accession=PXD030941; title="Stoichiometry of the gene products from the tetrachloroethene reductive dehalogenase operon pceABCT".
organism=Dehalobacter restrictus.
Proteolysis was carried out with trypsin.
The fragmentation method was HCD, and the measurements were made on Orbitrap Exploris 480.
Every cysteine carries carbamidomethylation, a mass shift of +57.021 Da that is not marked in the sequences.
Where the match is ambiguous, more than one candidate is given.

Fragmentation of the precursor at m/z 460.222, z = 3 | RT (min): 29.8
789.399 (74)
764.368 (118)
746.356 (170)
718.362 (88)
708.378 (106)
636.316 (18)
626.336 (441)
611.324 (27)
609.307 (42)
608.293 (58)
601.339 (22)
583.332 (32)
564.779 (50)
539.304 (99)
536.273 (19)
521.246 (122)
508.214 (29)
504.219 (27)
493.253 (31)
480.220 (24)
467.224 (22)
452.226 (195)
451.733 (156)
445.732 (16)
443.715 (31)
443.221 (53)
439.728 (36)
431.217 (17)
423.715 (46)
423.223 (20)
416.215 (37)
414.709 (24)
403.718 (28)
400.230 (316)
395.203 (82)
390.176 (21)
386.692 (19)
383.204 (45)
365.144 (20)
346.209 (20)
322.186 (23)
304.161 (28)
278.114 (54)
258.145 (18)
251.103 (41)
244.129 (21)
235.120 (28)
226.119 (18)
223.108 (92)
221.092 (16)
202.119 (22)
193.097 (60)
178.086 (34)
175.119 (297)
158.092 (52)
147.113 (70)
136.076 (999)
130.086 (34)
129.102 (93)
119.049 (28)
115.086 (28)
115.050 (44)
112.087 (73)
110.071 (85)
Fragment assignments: Imm-H 110.07 | y1-H2O 129.10 | y1-NH3 130.09 | Imm-Y 136.08 | y1 147.11 | a2 223.11 | b2 251.10 | y2-NH3 258.15 | y3 346.21 | y7-NH3++ 414.71 | y7++ 423.22 | y9++ 536.27 | y10++ 564.78 | y11++ 608.29 | y5 611.32 | y6 708.38
Proposed sequence: YSGPEHPHQAQK - almost certain, 98%
PTMs: none | Matched intensity: 35% | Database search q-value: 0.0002 | Source protein: Large ribosomal subunit protein uL13 (rplM, A0A857DFT7) | Residues: 126-137 | Taxon: Dehalobacter restrictus | Precursor neutral mass: 1377.644 Da | Residues the ladder does not order: P4-E5, H8-Q9, A10-Q11